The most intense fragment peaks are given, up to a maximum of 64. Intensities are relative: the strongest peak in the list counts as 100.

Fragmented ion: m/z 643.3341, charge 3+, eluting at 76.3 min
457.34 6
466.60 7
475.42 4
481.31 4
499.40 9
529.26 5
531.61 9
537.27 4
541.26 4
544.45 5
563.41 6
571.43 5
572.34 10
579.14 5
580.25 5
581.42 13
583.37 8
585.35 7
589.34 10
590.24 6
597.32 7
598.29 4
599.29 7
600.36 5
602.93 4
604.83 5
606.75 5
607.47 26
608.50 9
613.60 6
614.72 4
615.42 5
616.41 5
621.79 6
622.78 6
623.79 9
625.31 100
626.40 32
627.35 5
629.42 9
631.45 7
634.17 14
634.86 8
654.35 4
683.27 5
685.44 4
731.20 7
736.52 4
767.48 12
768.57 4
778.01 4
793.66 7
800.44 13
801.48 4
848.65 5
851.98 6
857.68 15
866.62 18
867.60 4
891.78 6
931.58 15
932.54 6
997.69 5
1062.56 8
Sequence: TLQPLTIVMMDLDYFK [0.99]
Molecular formula: C89H142N18O25S2
Monoisotopic mass: 1926.9835 Da
Precursor mass error: -1.6 ppm
Matched intensity: 27%
Cleavages seen: 8 of 15
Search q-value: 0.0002
Observed mass: 1926.980 Da
Stretches of unproven order: T1-L2, Q3-I7, Y14-K16
Peak annotations:
866.62  b8
931.58  y7
857.68  y14(2+)
581.42  y9(2+)
800.44  y6
767.48  b7
572.34  y4
531.61  y8(2+)
499.40  b9(2+)
1062.56  y8
457.34  y3
932.54  y7 isotope
997.69  b9
768.57  b7 isotope
801.48  y6 isotope
867.60  b8 isotope
685.44  y5

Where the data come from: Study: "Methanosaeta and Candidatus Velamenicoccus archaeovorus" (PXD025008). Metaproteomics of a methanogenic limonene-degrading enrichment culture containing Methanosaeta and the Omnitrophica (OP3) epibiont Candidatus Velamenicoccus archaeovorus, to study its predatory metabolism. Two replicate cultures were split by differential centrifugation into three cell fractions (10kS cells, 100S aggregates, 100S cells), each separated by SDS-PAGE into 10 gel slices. Recorded for this sample: run type: fraction series; organism: Methanosaeta and Candidatus Velamenicoccus archaeovorus (enrichment culture); material: cells; medium: methanogenic medium with limonene as carbon source; extract: 10 000 S pellet (10kS cells); fraction: gel slice 01. Proteins were cut into peptides with trypsin. Which instrument and fragmentation? LTQ Orbitrap Velos and CID. Fragments were measured at unit resolution, so match them within 0.5 m/z.